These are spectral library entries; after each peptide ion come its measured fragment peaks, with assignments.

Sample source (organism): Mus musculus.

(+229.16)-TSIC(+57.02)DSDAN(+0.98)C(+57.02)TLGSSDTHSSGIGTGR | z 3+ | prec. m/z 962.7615
110.072 <46.0%> [imm H]
112.087 <4.7%> [imm R-NH3]
133.043 <39.0%> [imm C(cam)]
133.061 <6.1%>
138.055 <9.6%>
147.077 <5.6%> [int SS-CO]
153.066 <5.0%>
157.061 <7.2%> [int SS-H2O]
158.093 <8.7%> [y1-NH3]
159.077 <10.4%> [int GT]
171.077 <14.0%>
175.072 <5.8%> [int SS]
175.119 <14.8%> [y1]
185.056 <11.6%> [int DS-H2O]
187.072 <14.4%> [int DA]
187.145 <8.6%>
203.067 <14.2%> [int DS]
204.098 <5.0%>
215.114 <7.4%> [y2-NH3]
225.099 <8.5%> [int HS]
226.119 <10.4%>
230.171 <30.8%> [whole tag]
232.141 <8.7%> [y2]
239.114 <15.8%> [int TH]
252.174 <7.1%>
256.093 <7.0%> [int SDA-H2O]
266.171 <5.9%>
268.093 <7.0%>
274.104 <5.5%> [int SDA]
276.065 <26.0%> [int C(+57.02)D]
286.104 <7.2%>
287.192 <5.1%>
300.083 <10.1%> [int DSD-H2O]
302.099 <7.0%> [int DAN(+0.98)]
303.223 <10.7%> [a1]
316.162 <6.1%> [y3-NH3]
317.146 <6.9%>
318.094 <7.2%> [int DSD]
331.218 <24.1%> [b1]
333.189 <6.3%> [y3]
346.186 <5.1%>
363.097 <5.6%> [int C(+57.02)DS]
371.120 <5.1%>
373.184 <10.2%> [y4-NH3]
389.131 <9.0%> [int DSDA]
390.210 <26.8%> [y4]
390.255 <8.1%> [a2]
400.240 <8.1%> [b2-H2O]
403.700 <6.1%>
418.251 <58.7%> [b2]
427.217 <6.8%> [y9-H2O²⁺]
436.223 <6.7%> [y9²⁺]
447.217 <4.7%>
460.114 <10.5%>
478.125 <12.9%> [int C(+57.02)DSD]
495.724 <5.1%>
503.297 <7.0%> [y5]
503.340 <30.2%> [a3]
513.325 <10.6%> [b3-H2O]
528.206 <5.5%>
531.335 <100.0%> [b3]
557.232 <6.2%>
560.316 <22.7%> [y6]
567.217 <5.0%>
585.227 <8.9%>
600.356 <8.9%>
647.348 <39.6%> [y7]
663.370 <13.4%> [a4]
664.189 <5.6%>
672.260 <6.7%>
691.366 <49.8%> [b4]
716.371 <5.4%>
734.380 <75.1%> [y8]
806.393 <93.4%> [b5]
854.417 <4.9%> [y9-NH3]
865.433 <4.7%> [a6]
871.440 <30.3%> [y9]
893.426 <23.5%> [b6]
910.450 <4.8%>
928.461 <7.1%>
929.398 <4.8%>
936.469 <6.2%>
954.476 <6.7%> [y10-H2O]
972.488 <53.0%> [y10]
990.442 <10.7%> [b7-H2O]
1008.453 <98.3%> [b7]
1079.490 <19.9%> [b8]
1087.519 <10.8%> [y11]
1174.547 <15.6%> [y12]
1176.498 <7.1%> [b9-H2O]
1194.517 <57.8%> [b9]
1261.579 <14.4%> [y13]
1263.536 <10.3%>
1300.591 <10.4%> [y14-H2O]
1318.601 <49.4%> [y14]
1326.555 <6.1%> [a10]
1354.547 <7.1%> [b10]
1431.684 <14.6%> [y15]
1437.584 <6.4%> [b11-H2O]
1532.730 <6.0%> [y16]
Conf.: secure, 99%

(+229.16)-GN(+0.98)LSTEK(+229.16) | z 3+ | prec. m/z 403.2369
110.061 <2.1%>
110.072 <12.0%>
116.071 <3.3%>
120.081 <5.4%>
121.086 <1.6%>
125.071 <10.3%>
133.086 <29.8%>
136.076 <4.6%>
138.092 <2.0%>
140.071 <3.5%>
142.123 <3.7%>
143.082 <2.3%>
147.066 <5.8%>
153.066 <4.8%>
154.087 <4.6%>
155.118 <1.5%>
157.126 <2.8%>
158.093 <2.0%>
159.077 <1.7%>
161.092 <1.9%>
163.097 <1.8%>
168.066 <1.5%>
171.077 <4.0%>
173.150 <3.6%>
175.097 <3.1%>
175.120 <5.1%>
175.157 <2.9%>
176.100 <3.3%>
177.113 <5.1%>
183.113 <1.6%> [int LS-H2O]
185.082 <1.5%>
185.092 <2.8%>
186.154 <3.1%>
188.160 <5.2%>
191.118 <1.5%>
197.129 <3.6%>
201.124 <1.9%> [int LS]
203.103 <6.8%>
208.127 <1.6%>
213.088 <1.9%>
225.044 <4.4%>
226.043 <2.6%>
229.168 <1.7%>
230.171 <69.8%> [whole tag]
237.169 <1.6%>
239.095 <2.0%>
244.158 <5.4%> [y2-H2O²⁺]
248.181 <7.9%>
254.114 <5.7%>
259.197 <4.4%> [a1]
264.156 <3.8%>
287.192 <19.1%> [b1]
289.208 <3.3%>
299.062 <2.8%>
304.219 <4.0%>
305.680 <1.7%>
313.244 <2.0%>
315.260 <1.5%>
317.203 <4.0%>
320.187 <1.7%>
329.194 <2.8%>
330.235 <34.8%>
330.269 <1.7%>
331.255 <3.2%>
339.235 <2.5%>
343.255 <2.2%>
346.201 <2.2%>
359.250 <3.2%> [y1-NH3]
360.282 <3.0%>
367.230 <6.3%>
375.274 <1.7%>
376.277 <100.0%> [y1]
386.258 <2.0%>
393.235 <1.9%>
401.216 <4.1%>
401.236 <2.9%>
404.944 <2.8%>
404.963 <8.1%>
419.246 <1.8%>
420.994 <39.2%>
473.330 <10.5%>
487.309 <41.3%> [a3]
490.320 <2.1%>
505.320 <44.5%> [y2]
515.304 <31.7%> [b3]
531.298 <1.7%>
541.294 <2.9%>
563.258 <1.5%>
572.325 <1.7%>
574.342 <9.4%> [a4]
581.298 <1.7%>
584.326 <29.1%> [b4-H2O]
602.336 <9.3%> [b4]
606.368 <14.1%> [y3]
650.441 <1.8%>
651.438 <2.5%>
657.379 <11.3%>
667.364 <2.0%>
675.388 <2.5%> [y4-H2O]
685.374 <3.8%> [b5-H2O]
Conf.: secure, 98%

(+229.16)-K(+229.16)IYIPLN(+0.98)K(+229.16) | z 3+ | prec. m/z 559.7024
110.072 <8.8%>
120.081 <9.4%>
133.044 <3.2%>
136.076 <8.1%> [imm Y]
143.118 <3.1%>
171.114 <2.3%>
173.150 <7.0%>
175.120 <2.6%>
175.157 <3.7%>
183.150 <9.9%> [int IP-CO]
185.093 <2.5%>
186.153 <2.3%>
188.160 <3.4%>
197.129 <2.2%>
201.124 <3.7%>
211.145 <4.7%> [int IP]
213.087 <2.5%>
229.167 <3.1%>
230.171 <76.6%> [whole tag]
247.197 <4.3%>
248.181 <5.2%>
280.221 <15.6%>
281.150 <4.5%>
294.218 <23.6%> [b1²⁺]
299.161 <2.2%>
313.245 <2.3%>
316.151 <2.1%>
326.172 <4.4%> [int PLN(+0.98)]
329.240 <3.8%>
330.235 <9.6%>
331.219 <2.7%>
336.262 <4.3%>
336.763 <37.8%>
343.255 <2.7%>
350.268 <7.9%>
350.760 <47.1%> [b2²⁺]
351.224 <6.6%> [y4²⁺]
358.229 <35.0%>
375.273 <2.8%>
376.277 <57.6%> [y1]
400.276 <2.5%>
410.297 <10.2%>
415.252 <6.7%>
415.287 <2.6%>
417.793 <5.9%>
418.295 <56.8%>
429.303 <3.1%>
430.306 <4.2%>
431.282 <10.7%>
431.790 <11.3%>
432.292 <100.0%> [b3²⁺]
445.307 <4.2%>
459.278 <29.2%>
463.310 <2.5%>
474.334 <3.1%>
474.837 <29.2%>
476.304 <56.6%>
488.334 <2.9%>
488.835 <22.2%> [b4²⁺]
491.304 <33.8%> [y2]
517.283 <4.4%>
531.300 <2.2%>
531.358 <3.3%>
542.386 <2.5%>
543.316 <3.1%>
543.390 <3.2%>
544.318 <4.7%>
550.268 <2.1%>
587.430 <16.3%> [b1]
600.367 <2.4%>
604.388 <22.5%> [y3]
619.308 <2.2%>
651.417 <3.1%> [b7²⁺]
672.519 <4.7%> [a2]
678.459 <3.8%>
680.348 <3.9%>
683.430 <2.4%> [y4-H2O]
700.441 <4.4%>
700.514 <12.3%> [b2]
701.441 <93.0%> [y4]
705.452 <3.2%>
706.453 <9.1%>
733.423 <3.2%>
759.989 <4.3%>
760.490 <15.4%>
760.990 <15.7%>
790.549 <2.3%>
791.543 <4.2%>
814.527 <7.7%> [y5]
818.534 <3.3%>
819.539 <6.8%>
835.584 <7.6%> [a3]
862.575 <2.5%>
863.578 <26.9%> [b3]
948.667 <7.0%> [a4]
976.662 <10.5%> [b4]
977.589 <4.3%> [y6]
1090.672 <3.6%> [y7]
1362.849 <2.9%>
1363.847 <3.2%>
Conf.: secure, 99%